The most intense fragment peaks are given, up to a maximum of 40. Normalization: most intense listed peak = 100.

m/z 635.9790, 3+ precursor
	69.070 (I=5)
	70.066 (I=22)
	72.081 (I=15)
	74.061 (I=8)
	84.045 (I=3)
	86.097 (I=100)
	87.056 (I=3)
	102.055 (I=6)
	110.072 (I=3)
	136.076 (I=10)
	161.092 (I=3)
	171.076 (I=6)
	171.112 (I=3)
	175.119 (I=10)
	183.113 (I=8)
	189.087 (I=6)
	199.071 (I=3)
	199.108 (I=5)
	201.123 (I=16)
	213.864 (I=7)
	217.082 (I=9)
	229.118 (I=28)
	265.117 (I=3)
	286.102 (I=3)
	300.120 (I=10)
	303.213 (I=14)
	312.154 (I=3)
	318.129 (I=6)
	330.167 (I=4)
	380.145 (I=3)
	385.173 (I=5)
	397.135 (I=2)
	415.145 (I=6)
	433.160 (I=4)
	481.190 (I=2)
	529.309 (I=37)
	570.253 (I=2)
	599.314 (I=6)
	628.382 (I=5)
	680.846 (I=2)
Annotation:
  175.119 y1 +R
  303.213 y2 +K
  529.309 y4 +PE
  628.382 y5 +V
  599.314 y11^2+
  680.846 y12^2+ +Y
  229.118 b2 +ID
  330.167 b3 +T
  312.154 b3-H2O
  201.123 a2
  161.092 int. TS-CO
  171.076 int. TS-H2O
  171.112 int. AV
  189.087 int. TS
  199.071 int. DT-H2O
  199.108 int. PT
  217.082 int. DT
  300.120 int. TSE-H2O
  318.129 int. TSE
  380.145 int. SEY
  385.173 int. PTGE
  433.160 int. DTSE
  481.190 int. TSEY
  570.253 int. PTGENA
  70.066 Imm-P
  72.081 Imm-V
  74.061 Imm-T
  84.045 Imm-E-H2O
  86.097 Imm-L/I
  87.056 Imm-N
  102.055 Imm-E
  136.076 Imm-Y
First choice: IDTSEYPTGENAVPEKR (near certain)
Modified residues: none | Molecular formula: C81H128N22O31 | Monoisotopic mass: 1904.9116 Da | Mass error: +1.9 ppm | Bond coverage: 8 of 16 | Neutral mass: 1904.915 Da | Order not shown by the fragments: I1-D2, S4-E5, P7-A12, P14-E15

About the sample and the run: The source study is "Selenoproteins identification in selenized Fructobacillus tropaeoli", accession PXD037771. Taxon: Fructobacillus tropaeoli. Sample conditions: strain: CRL 2034; material: cell-free extract; medium: MRSf; time: 24 h growth; extract: size-exclusion chromatography selenium peak fraction, trypsin digest. Enzyme: trypsin. Which instrument and fragmentation? Q Exactive HF and HCD.